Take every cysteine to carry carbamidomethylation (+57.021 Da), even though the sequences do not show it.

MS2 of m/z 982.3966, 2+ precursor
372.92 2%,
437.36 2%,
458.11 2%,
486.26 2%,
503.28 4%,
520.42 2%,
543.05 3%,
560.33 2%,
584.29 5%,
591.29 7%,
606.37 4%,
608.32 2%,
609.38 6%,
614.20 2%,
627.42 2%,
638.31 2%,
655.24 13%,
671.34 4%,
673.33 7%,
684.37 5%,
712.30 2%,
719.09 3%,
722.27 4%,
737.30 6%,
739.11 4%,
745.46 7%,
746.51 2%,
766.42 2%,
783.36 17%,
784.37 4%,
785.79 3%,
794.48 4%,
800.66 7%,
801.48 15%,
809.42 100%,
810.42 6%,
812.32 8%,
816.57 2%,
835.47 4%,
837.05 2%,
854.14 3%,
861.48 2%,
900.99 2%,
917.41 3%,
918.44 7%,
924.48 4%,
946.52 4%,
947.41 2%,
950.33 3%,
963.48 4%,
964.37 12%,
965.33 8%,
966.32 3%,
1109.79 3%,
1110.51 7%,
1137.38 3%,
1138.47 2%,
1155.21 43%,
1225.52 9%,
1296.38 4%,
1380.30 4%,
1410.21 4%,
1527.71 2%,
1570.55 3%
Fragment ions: 584.29 = y4, 655.24 = y5, 712.30 = y6, 809.42 = y7, 924.48 = y8, 1110.51 = y10, 1225.52 = y11, 1570.55 = y14, 785.79 = y14++, 835.47 = y15++, 1527.71 = b14, 638.31 = y5-NH3, 963.48 = y9-H2O, 964.37 = y9-NH3, 722.27 = b6-NH3, 1137.38 = b10-H2O, 810.42 = y7 isotope
Putative peptide: YMVCNADEGDPGAFM(ox)DR 90%
Chemical formula: C80H118N22O30S3
Monoisotopic mass: 1962.7546 Da
Explained intensity: 44%
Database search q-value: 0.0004

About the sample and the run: Species in the dataset: Acetobacterium wieringae and Anaerotignum neopropionicum DSM 3847. For digestion, trypsin was used. Peptides were fragmented with CID and the spectra were recorded on LTQ Orbitrap. Low-resolution MS/MS; allow 0.5 m/z on fragment masses.